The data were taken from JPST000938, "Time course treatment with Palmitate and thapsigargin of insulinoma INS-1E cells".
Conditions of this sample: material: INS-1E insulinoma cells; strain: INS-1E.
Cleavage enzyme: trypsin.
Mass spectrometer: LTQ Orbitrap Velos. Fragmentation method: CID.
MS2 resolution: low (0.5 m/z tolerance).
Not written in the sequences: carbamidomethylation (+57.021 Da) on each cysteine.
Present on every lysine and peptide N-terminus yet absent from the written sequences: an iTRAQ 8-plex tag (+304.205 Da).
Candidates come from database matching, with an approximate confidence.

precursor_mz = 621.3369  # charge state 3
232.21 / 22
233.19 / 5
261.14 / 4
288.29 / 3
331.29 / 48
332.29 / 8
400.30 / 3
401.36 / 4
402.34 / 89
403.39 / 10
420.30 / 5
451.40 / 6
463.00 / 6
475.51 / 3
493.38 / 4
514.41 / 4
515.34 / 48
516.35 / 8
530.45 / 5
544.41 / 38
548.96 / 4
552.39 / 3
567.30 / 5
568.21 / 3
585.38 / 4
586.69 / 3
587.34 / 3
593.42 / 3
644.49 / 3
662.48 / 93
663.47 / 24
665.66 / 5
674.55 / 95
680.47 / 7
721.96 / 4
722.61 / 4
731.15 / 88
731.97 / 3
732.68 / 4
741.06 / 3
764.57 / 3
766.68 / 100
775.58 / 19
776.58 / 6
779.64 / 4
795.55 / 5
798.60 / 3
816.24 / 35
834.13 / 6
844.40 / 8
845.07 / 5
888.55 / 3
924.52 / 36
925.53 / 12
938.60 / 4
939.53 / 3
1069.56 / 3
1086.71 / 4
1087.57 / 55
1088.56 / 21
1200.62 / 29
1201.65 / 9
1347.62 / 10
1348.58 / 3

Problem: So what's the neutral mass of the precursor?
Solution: 1860.989 Da, calculated as (m/z − 1.00728) × 3.

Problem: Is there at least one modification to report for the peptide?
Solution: None to report.

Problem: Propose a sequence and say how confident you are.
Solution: DFLDEYIFLAVGR 99%

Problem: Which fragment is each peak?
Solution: 232.21 -> y2, 331.29 -> y3, 402.34 -> y4, 515.34 -> y5, 662.48 -> y6, 775.58 -> y7, 938.60 -> y8, 420.30 -> b1, 567.30 -> b2, 680.47 -> b3, 795.55 -> b4, 924.52 -> b5, 1087.57 -> b6, 544.41 -> b6(2+), 1200.62 -> b7, 1347.62 -> b8, 674.55 -> b8(2+), 731.15 -> b9(2+), 766.68 -> b10(2+), 816.24 -> b11(2+), 1069.56 -> b6-H2O, 403.39 -> y4 iso1, 516.35 -> y5 iso1, 663.47 -> y6 iso1, 776.58 -> y7 iso1, 925.53 -> b5 iso1, 939.53 -> y8 iso1, 1088.56 -> b6 iso1, 1201.65 -> b7 iso1, 1348.58 -> b8 iso1

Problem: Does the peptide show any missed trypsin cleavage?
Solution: No missed cleavages.